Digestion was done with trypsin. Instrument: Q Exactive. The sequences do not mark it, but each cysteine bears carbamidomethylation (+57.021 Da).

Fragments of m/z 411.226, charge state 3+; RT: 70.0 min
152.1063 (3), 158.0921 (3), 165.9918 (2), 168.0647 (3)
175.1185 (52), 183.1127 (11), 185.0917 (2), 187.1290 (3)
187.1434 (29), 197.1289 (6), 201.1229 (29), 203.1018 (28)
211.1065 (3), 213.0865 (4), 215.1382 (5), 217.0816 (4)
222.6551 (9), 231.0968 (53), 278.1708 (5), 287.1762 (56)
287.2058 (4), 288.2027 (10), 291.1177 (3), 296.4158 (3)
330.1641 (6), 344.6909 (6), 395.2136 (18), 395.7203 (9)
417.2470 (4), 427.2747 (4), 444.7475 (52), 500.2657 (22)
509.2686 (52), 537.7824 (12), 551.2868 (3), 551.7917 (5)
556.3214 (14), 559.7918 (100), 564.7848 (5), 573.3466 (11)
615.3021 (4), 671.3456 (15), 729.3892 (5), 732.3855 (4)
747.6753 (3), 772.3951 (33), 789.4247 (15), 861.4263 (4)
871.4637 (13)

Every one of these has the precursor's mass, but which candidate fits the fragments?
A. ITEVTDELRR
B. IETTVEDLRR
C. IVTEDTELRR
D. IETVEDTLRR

Answer: A
Matched b and y ion counts: 11 for A, 5 for B, 7 for C and 6 for D.

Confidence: 99%
Matched peaks: {"y1-NH3": 158.0921, "y1": 175.1185, "int VT-H2O": 183.1127, "a2": 187.1434, "b2-H2O": 197.1289, "int VT": 201.1229, "int TE-CO": 203.1018, "int TE-H2O": 213.0865, "b2": 215.1382, "int TD": 217.0816, "y3^2": 222.6551, "int TE": 231.0968, "y4-H2O^2": 278.1708, "y4^2": 287.1762, "int TEV": 330.1641, "y5^2": 344.6909, "y6^2": 395.2136, "y3-NH3": 427.2747, "y7^2": 444.7475, "y8-H2O^2": 500.2657, "y8^2": 509.2686, "y4-NH3": 556.3214, "y9^2": 559.7918, "y4": 573.3466, "y5-NH3": 671.3456, "y6-NH3": 772.3951, "y6": 789.4247, "y7-NH3": 871.4637}